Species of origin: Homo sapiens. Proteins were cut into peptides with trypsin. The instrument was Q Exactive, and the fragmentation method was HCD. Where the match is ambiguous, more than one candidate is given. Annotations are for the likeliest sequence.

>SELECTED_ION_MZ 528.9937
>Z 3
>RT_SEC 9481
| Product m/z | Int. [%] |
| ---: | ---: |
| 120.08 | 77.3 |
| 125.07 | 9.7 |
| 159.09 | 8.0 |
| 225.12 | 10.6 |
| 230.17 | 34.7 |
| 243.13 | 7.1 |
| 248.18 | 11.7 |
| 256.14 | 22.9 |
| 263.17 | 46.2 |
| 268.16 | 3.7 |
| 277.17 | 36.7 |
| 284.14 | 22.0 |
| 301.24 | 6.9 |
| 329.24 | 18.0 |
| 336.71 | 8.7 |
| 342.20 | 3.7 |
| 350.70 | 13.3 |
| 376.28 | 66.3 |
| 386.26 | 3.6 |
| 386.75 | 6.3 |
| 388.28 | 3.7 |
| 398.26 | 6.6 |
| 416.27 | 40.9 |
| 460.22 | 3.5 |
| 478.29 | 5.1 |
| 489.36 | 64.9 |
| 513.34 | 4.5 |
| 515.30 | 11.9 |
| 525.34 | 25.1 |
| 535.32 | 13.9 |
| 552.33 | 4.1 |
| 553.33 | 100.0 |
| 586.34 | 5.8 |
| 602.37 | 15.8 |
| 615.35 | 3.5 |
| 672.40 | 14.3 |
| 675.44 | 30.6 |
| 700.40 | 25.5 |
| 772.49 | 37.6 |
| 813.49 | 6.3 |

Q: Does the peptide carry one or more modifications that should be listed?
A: The answer is yes: a TMT 6/10/11-plex tag on the N-terminus and a TMT 6/10/11-plex tag on K9.

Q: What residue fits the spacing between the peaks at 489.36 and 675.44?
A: The peaks are 186.08 apart, matching tryptophan (W) with residue mass 186.08.

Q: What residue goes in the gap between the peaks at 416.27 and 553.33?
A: Spacing 137.06 -> histidine (H), residue mass 137.06.

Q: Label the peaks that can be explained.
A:
376.28: y1 +K[+229.1629]
489.36: y2 +I
675.44: y3 +W
772.49: y4 +P
386.75: y4++
329.24: b1 +[+229.1629]-V
416.27: b2 +S
553.33: b3 +H
277.17: b3++
700.40: b4 +F
350.70: b4++
813.49: b5 +L
398.26: b2-H2O
535.32: b3-H2O
268.16: b3-H2O++
301.24: a1
388.28: a2
525.34: a3
672.40: a4
256.14: int(PW-CO)
284.14: int(PW)
120.08: Imm-F
159.09: Imm-W
230.17: tag ion

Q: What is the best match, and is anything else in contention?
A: [+229.1629]-VSHFLPWIK[+229.1629] (99%)

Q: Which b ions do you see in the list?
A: b1, b2, b3, b4 and b5.

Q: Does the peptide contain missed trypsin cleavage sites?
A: Missed cleavages: none.